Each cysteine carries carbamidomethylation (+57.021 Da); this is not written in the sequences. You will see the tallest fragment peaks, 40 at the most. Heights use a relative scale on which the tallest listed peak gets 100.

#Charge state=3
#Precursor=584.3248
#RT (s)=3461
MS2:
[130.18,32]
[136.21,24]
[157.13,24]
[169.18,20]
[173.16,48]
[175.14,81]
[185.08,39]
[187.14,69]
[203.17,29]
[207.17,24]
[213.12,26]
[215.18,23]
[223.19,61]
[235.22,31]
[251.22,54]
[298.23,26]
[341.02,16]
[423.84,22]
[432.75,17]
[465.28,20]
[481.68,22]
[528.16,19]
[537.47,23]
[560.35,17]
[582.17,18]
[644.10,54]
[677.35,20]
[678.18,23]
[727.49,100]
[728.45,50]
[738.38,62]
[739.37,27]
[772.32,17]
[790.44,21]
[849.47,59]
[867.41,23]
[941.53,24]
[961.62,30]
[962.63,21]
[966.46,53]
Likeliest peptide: HLVDPDLPHPAALLSR (90%)
Elemental formula: C79H127N23O22 | Cleavages seen: 7 of 15 | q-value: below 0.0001 | Protein's organism: Mycolicibacterium smegmatis | Order not shown by the fragments: H1-L2, V3-D4, P5-D6, P10-S15
Explained peaks: 157.13 -> y1-H2O | 175.14 -> y1 | 223.19 -> a2 | 251.22 -> b2 | 423.84 -> y8-H2O^2+ or y12-H2O^3+ | 432.75 -> y8^2+ | 465.28 -> b4 | 481.68 -> y9^2+ | 644.10 -> y12^2+ | 677.35 -> b6 | 727.49 -> y7 | 728.45 -> y7 13C | 772.32 -> b7-H2O | 790.44 -> b7 | 961.62 -> y9 | 962.63 -> y9 13C

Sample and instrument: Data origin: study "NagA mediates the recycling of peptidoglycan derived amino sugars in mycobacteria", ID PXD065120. This one is from Mycolicibacterium smegmatis. Conditions of this sample: material: whole cells; medium: Middlebrook 7H9; time: mid-exponential phase (OD600 0.8); genotype: wild type. Digested with trypsin. MS used: Orbitrap Fusion. Low-resolution MS/MS; allow 0.5 m/z on fragment masses.